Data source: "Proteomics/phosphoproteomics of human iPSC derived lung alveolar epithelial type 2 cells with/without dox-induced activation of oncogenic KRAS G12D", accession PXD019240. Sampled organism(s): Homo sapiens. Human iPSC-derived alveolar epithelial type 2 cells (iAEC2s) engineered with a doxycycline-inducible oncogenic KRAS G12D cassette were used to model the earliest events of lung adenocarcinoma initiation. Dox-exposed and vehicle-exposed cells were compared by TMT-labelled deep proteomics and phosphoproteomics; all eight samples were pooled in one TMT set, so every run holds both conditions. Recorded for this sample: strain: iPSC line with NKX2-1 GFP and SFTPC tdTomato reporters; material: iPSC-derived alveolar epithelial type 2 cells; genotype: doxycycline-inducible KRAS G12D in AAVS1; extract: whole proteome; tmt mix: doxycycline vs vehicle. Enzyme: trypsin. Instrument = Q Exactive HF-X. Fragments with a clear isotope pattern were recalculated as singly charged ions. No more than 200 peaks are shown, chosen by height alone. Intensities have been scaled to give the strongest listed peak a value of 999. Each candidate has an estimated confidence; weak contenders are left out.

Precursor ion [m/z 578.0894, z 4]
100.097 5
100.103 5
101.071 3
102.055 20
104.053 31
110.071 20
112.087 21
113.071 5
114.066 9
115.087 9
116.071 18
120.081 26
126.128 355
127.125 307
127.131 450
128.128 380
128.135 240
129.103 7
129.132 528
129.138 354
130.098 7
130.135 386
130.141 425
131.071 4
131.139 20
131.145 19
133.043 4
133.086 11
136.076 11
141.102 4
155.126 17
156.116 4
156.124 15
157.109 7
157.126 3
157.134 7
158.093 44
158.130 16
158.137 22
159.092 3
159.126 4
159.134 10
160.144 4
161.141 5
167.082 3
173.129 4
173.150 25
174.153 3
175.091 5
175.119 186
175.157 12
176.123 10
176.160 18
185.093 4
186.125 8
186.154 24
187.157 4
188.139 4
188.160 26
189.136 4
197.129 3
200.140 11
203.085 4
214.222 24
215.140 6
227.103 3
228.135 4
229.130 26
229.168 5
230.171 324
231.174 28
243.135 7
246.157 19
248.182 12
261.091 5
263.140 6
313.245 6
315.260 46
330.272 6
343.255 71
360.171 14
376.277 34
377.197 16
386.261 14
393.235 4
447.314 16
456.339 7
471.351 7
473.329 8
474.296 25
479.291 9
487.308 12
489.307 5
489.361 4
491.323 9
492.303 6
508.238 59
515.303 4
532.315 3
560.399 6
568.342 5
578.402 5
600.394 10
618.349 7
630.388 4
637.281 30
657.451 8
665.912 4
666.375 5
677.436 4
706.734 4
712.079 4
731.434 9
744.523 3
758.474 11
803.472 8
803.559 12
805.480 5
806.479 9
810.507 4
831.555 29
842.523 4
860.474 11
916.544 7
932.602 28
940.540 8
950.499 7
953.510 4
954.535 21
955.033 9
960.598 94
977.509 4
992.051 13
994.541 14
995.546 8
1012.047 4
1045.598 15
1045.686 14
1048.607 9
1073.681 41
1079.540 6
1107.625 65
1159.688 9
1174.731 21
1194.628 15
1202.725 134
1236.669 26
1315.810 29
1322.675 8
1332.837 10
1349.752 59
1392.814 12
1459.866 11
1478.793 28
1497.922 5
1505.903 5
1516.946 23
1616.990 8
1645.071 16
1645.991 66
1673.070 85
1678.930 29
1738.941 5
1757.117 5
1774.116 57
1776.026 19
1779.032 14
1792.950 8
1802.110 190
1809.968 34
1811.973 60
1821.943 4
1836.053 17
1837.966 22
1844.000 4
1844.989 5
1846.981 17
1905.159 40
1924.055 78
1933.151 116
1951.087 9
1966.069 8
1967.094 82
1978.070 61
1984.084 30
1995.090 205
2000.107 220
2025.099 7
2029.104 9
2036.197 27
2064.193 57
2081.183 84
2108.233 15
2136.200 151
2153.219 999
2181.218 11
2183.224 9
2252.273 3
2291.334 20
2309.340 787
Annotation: 175.119 [y1 +R]; 246.157 [y2 +A]; 377.197 [y3 +M]; 508.238 [y4 +M]; 637.281 [y5 +E]; 994.541 [y6 +K[+229.1629]]; 1107.625 [y7 +I]; 1236.669 [y8 +E]; 1349.752 [y9 +L]; 1478.793 [y10 +E]; 1836.053 [y11 +K[+229.1629]]; 1967.094 [y12 +M]; 343.255 [b1 +[+229.1629]-I]; 474.296 [b2 +M]; 831.555 [b3 +K[+229.1629]]; 960.598 [b4 +E]; 1073.681 [b5 +L]; 1202.725 [b6 +E]; 1315.810 [b7 +I]; 1673.070 [b8 +K[+229.1629]]; 1802.110 [b9 +E]; 1933.151 [b10 +M]; 2064.193 [b11 +M]; 157.109 [y1-H2O]; 158.093 [y1-NH3]; 229.130 [y2-NH3]; 360.171 [y3-NH3]; 977.509 [y6-NH3]; 666.375 [y9-H2O²⁺]; 315.260 [a1]; 803.559 [a3]; 932.602 [a4]; 1045.686 [a5]; 1174.731 [a6]; 1645.071 [a8]; 1774.116 [a9]; 1905.159 [a10]; 2036.197 [a11]; 2309.340 [p]; 600.394 [int(K[+229.1629]EL)]; 618.349 [int(MK[+229.1629]E)]; 731.434 [int(MK[+229.1629]EL)]; 102.055 [Imm-E]; 104.053 [Imm-M]; 112.087 [Imm-R-NH3]; 230.171 [cleaved tag]; 126.128 [reporter ion]; 127.125 [reporter ion]; 127.131 [reporter ion]; 128.128 [reporter ion]; 128.135 [reporter ion]; 129.132 [reporter ion]; 129.138 [reporter ion]; 130.135 [reporter ion]; 130.141 [reporter ion]; 131.139 [reporter ion]; 131.145 [reporter ion]; 176.123 [y1 M+1]; 231.174 [cleaved tag M+1]; 995.546 [y6 M+1]
Call: [+229.1629]-IMK[+229.1629]ELEIK[+229.1629]EMMAR
Confidence in the match: 0.99
Runners-up: none
Formula: C93[13C]12H184N21[15N]3O26S3 | Calculated monoisotopic mass: 2308.3289 Da | Bonds covered: 12 of 12 | Protein match: Rho-associated protein kinase 2 (ROCK2, O75116) | Species: Homo sapiens | Precursor neutral mass: 2308.328 Da